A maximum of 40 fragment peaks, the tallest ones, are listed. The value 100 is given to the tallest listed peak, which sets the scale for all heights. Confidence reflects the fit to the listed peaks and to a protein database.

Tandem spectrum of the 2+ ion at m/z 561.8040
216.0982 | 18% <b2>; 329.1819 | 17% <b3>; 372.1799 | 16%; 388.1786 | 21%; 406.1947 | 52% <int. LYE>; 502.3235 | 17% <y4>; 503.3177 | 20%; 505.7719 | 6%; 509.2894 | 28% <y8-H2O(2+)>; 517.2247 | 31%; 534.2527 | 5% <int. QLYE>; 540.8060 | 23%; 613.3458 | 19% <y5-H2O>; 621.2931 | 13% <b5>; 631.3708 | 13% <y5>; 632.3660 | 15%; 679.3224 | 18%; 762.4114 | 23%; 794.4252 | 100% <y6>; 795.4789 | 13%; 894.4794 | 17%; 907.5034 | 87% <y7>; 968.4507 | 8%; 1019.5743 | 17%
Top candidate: SQLYEIELK
How sure: very strong, 99%
Modifications: none
Share of listed intensity explained: 62%
Neutral mass: 1121.593 Da
Order not shown by the fragments: S1-Q2, I6-K9

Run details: Material from Flavobacterium johnsoniae was analysed. Sample conditions: medium: CYE medium. Cleaved with trypsin. Analysis was carried out on timsTOF Pro.